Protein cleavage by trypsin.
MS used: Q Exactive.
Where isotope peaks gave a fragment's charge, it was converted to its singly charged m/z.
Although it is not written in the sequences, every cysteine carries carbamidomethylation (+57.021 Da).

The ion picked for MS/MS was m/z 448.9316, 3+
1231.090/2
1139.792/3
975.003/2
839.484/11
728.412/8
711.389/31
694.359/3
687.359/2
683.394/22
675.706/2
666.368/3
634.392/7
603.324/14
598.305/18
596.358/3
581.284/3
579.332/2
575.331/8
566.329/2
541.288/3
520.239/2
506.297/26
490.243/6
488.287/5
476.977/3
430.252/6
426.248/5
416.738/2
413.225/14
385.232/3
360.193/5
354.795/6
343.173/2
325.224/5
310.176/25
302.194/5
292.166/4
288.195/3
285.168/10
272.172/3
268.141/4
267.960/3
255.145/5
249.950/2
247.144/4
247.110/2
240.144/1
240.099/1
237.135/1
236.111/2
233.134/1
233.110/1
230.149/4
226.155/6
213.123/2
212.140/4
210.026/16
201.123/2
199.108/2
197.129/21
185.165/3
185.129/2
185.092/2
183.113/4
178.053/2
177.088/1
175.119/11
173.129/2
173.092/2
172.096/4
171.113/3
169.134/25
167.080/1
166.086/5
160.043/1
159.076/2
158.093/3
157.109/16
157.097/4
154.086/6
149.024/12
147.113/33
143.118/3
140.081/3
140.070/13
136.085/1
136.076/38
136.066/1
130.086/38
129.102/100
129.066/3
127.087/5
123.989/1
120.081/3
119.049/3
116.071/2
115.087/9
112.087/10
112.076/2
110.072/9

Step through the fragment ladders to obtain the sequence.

The precursor appears at m/z 448.9316 with charge 3+; its neutral mass is 1343.773 Da.

Reading from the C-terminal end, the y series starts at water plus a proton (19.018):
y1 147.113: +128.095 = K
y2 310.176: +163.063 = Y
y4 506.297: +196.121 = a gap (could be P + V, in either order)
y5 634.392: +128.095 = K
Final y -> MH+: 710.39 = residues left unassigned

b series, reading in from the N-terminus, initial value a proton (1.007):
b2 285.168: +284.161 = a gap (could be Q + R, in either order)
b3 413.225: +128.057 = Q
b4 541.288: +128.063 = Q
b5 598.305: +57.017 = G
b6 711.389: +113.084 = L/I
b7 839.484: +128.095 = K

Reading, N- to C-terminus: <gap 284.161>QQGLK<gap 196.121>YK (unresolved stretches are given as masses). L = Leu or Ile.

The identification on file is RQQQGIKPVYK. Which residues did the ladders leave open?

RQ weighs 284.160, for the gap of 284.161.
PV weighs 196.121, for the gap of 196.121.
Whole peptide: calculated 1343.767 Da, measured 1343.773.

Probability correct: 0.99
Fragment ions: y1-H2O = 129.102, immonium Y = 136.076, y1-NH3 = 130.086, y1 = 147.113, b6 = 711.389, y4 = 506.297, y2 = 310.176, a6 = 683.394, b5 = 598.305, b3 = 413.225, b7 = 839.484, b2 = 285.168, immonium R-NH3 = 112.087, y5 = 634.392, int(KPV) = 325.224, y4-H2O = 488.287, int(PVY) = 360.193, b2-NH3 = 268.141, y2-H2O = 292.166, b6-NH3 = 694.359, a3 = 385.232, b4 = 541.288, b5-NH3 = 581.284